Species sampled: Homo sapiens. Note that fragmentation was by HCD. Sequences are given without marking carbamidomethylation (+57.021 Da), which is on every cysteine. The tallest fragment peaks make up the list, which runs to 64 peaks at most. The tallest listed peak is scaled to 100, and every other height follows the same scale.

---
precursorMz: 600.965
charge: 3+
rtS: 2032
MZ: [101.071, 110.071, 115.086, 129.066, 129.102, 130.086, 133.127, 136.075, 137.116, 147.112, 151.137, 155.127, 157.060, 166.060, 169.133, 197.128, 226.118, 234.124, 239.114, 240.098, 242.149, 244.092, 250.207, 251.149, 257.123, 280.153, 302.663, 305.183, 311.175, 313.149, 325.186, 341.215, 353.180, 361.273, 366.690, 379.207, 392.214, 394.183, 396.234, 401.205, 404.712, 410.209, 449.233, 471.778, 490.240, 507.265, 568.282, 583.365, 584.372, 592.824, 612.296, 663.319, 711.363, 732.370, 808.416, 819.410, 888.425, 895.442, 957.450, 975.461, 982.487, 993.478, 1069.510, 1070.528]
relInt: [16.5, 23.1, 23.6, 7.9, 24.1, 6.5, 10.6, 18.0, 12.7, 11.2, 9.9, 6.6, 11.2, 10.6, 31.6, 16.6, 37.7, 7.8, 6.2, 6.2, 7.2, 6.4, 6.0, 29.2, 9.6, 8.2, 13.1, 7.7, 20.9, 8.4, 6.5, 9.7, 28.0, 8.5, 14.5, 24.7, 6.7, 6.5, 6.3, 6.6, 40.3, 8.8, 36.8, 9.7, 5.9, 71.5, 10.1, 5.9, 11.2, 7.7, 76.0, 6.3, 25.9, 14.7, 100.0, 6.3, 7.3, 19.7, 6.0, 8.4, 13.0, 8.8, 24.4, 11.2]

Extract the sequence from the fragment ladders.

The neutral mass is 1799.873 Da for the 3+ precursor at m/z 600.965.

For the y series, read from the C-terminus and start from water plus a proton (19.018):
y1 147.112: +128.094 = K
y3 305.183: +158.071 = a gap, perhaps A + S, or G + T
y4 392.214: +87.031 = S
y5 449.233: +57.019 = G
y6 612.296: +163.063 = Y
y7 711.363: +99.067 = V
y8 808.416: +97.053 = P
y9 895.442: +87.026 = S
y10 982.487: +87.045 = S
y11 1069.510: +87.023 = S
Gap from the last y ion to MH+: 731.37 = a gap, left open

b ions read from the N-terminal end; the starting point is a proton (1.007):
b2 251.149: +250.142 = a gap, perhaps H + L/I
b3 379.207: +128.058 = Q
b4 507.265: +128.058 = Q
b6 732.370: +225.105 = a gap, perhaps P + Q
b7 819.410: +87.040 = S
b9 993.478: +174.068 = maybe S + S

That gives [gap 250.142]QQ[gap 225.105]SSSPVYGS[gap 158.071]K; these steps do not settle the rest.

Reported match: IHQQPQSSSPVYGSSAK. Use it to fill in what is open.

250.142: IH, 250.143 by calculation
225.105: PQ, 225.111 by calculation
158.071: SA, 158.069 by calculation
Its calculated mass is 1799.880 Da, and the precursor gives 1799.873.

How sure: near certain
Annotated peaks:
immonium Q 101.07
immonium H 110.07
y1-H2O 129.10
y1-NH3 130.09
immonium Y 136.08
y1 147.11
int. PV-CO 169.13
int. PV 197.13
int. QP 226.12
b2 251.15
int. QQ 257.12
b5 2+ 302.66
y3 305.18
int. PQS 313.15
b6 2+ 366.69
b3 379.21
y4 392.21
int. HQQ 394.18
b7-H2O 2+ 401.21
y8 2+ 404.71
b7 2+ 410.21
y5 449.23
b4-NH3 490.24
b4 507.27
y6 612.30
y7 711.36
b6 732.37
y8 808.42
b7 819.41
b8-H2O 888.43
y9 895.44
b9-H2O 975.46
y10 982.49
b9 993.48
y11 1069.51